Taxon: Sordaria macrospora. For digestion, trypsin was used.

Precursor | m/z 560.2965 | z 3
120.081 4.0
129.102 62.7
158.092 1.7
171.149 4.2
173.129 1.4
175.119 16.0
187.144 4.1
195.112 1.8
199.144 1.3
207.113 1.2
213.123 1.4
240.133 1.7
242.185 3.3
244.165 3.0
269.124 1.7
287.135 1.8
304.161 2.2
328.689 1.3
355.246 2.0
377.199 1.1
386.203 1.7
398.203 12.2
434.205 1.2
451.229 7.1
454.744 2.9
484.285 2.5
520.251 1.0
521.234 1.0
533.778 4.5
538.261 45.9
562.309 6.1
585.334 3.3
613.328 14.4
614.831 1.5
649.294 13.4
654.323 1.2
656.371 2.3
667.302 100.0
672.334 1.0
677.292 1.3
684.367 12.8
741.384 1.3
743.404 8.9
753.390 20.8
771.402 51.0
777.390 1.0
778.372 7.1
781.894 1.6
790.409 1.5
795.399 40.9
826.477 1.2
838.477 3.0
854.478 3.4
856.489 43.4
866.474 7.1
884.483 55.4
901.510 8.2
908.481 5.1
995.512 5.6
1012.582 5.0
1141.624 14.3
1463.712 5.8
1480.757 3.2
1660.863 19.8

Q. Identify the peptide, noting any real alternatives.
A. VVREEASLKESFER, 99%

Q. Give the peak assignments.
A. 667.302 = y(5) | 884.483 = b(8) | 771.402 = b(7) | 538.261 = y(4) | 856.489 = a(8) | 795.399 = y(6) | 753.390 = b(7)-H2O | 175.119 = y(1) | 613.328 = b(5) | 1141.624 = b(10) | 649.294 = y(5)-H2O | 684.367 = b(6) | 398.203 = y(6) 2+ | 743.404 = a(7) | 451.229 = y(3) | 866.474 = b(8)-H2O | 778.372 = y(6)-NH3 | 562.309 = b(10)-H2O 2+ | 1463.712 = y(12)-NH3 | 995.512 = y(8) | 908.481 = y(7) | 1012.582 = b(9) | 533.778 = y(9) 2+ | 171.149 = a(2) | 120.081 = imm F | 585.334 = a(5) | 242.185 = LK internal | 454.744 = y(7) 2+ | 484.285 = b(4) | 656.371 = a(6) | 304.161 = y(2) | 355.246 = b(3) | 287.135 = y(2)-NH3 | 386.203 = b(7) 2+ | 158.092 = y(1)-NH3 | 781.894 = y(13)-NH3 2+ | 790.409 = y(13) 2+ | 614.831 = b(11) 2+ | 199.144 = b(2) | 434.205 = y(3)-NH3 | 377.199 = b(7)-H2O 2+ | 777.390 = y(6)-H2O | 521.234 = y(4)-NH3 | 520.251 = y(4)-H2O

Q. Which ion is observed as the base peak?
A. Assignment for m/z 667.302: y(5), i.e. the last 5 residues (ESFER), charge 1+.